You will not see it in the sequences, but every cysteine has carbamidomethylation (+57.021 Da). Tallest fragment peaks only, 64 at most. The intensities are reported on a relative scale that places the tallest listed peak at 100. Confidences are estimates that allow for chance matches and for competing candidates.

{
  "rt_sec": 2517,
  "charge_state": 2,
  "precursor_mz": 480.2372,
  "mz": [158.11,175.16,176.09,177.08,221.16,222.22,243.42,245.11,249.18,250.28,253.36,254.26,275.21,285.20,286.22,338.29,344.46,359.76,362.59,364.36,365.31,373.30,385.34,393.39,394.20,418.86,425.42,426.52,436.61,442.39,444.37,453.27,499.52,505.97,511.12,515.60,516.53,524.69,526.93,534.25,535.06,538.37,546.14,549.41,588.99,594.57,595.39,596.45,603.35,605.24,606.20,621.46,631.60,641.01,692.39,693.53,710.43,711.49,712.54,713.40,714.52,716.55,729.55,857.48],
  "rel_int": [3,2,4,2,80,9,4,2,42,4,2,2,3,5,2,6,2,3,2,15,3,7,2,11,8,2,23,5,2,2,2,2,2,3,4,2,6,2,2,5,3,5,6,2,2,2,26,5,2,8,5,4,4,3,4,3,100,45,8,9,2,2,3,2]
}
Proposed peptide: TFDGLSYR selected as M+1, probability 0.90
Modifications: none
Chemical formula: C43H63N11O14
Bond coverage: 7 of 7
Peak assignments:
| m/z | ion |
|---|---|
| 710.43 | y6 |
| 221.16 | a2 |
| 711.49 | y6 isotope |
| 249.18 | b2 |
| 595.39 | y5 |
| 425.42 | y3 |
| 364.36 | b3 |
| 338.29 | y2 |
| 538.37 | y4 |
| 596.45 | y5 isotope |
| 534.25 | b5 |
| 426.52 | y3 isotope |
| 692.39 | y6-18 |
| 621.46 | b6 |
| 158.11 | y1-17 |
| 365.31 | b3 isotope |
| 603.35 | b6-18 |
| 857.48 | y7 |
| 175.16 | y1 |

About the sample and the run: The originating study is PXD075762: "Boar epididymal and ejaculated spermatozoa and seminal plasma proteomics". Species sampled: Sus scrofa domesticus. SDS protein extraction, SDS-PAGE (4-20%) cut into 20 bands, in-gel digestion, C18 zip-tip cleanup; nanoLC (PepMap C18 50 cm, 90 min gradient) on LTQ Orbitrap Velos, positive DDA top-20 CID. Experimental condition: strain: Pietrain; material: epididymal spermatozoa; health: mature fertile; fraction: gel band 16; extract: SDS extraction, SDS-PAGE in-gel tryptic digest. Cleaved with trypsin. These are CID spectra acquired on LTQ Orbitrap Velos. Expect fragment mass errors of up to 0.5 m/z.